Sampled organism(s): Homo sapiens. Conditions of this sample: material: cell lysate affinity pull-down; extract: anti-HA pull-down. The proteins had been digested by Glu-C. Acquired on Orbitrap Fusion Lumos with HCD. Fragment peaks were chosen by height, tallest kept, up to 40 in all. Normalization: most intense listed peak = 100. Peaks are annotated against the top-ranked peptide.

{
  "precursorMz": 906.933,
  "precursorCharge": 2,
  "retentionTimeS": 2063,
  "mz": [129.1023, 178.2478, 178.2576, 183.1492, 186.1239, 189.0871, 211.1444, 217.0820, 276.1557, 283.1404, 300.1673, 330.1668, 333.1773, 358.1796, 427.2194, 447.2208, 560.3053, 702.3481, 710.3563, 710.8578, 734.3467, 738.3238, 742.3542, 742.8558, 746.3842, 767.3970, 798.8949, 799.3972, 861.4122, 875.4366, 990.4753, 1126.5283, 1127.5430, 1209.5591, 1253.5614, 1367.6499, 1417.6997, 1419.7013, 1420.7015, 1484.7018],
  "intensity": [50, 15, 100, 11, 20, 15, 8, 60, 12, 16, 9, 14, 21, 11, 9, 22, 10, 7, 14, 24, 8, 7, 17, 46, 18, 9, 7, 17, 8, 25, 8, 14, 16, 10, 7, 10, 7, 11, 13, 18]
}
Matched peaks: 276.16 y(2), 333.18 y(3), 447.22 y(4), 560.31 y(5), 746.38 y(6), 861.41 y(7), 1126.53 y(9), 742.35 y(12) 2+, 798.89 y(13) 2+, 217.08 b(2), 330.17 b(3), 427.22 b(4), 1253.56 b(10), 1209.56 y(10)-CH4SO, 1419.70 y(12)-CH4SO, 710.36 y(12)-CH4SO 2+, 189.09 a(2), 300.17 int. NGK, 358.18 int. PIM[+15.9949], 738.32 int. PIM[+15.9949]HQD, 710.86 y(12)-CH4SO 2+ isotope, 1420.70 y(12)-CH4SO isotope
Likeliest peptide: SELPIM[+15.9949]HQDWLNGKE [high]
Modified residues: oxidation on M6 | Chemical formula: C79H121N21O26S | Calculated monoisotopic mass: 1811.8512 Da | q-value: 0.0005 | Measured neutral mass: 1811.851 Da | Order not shown by the fragments: S1-E2, I5-M6, H7-Q8, K14-E15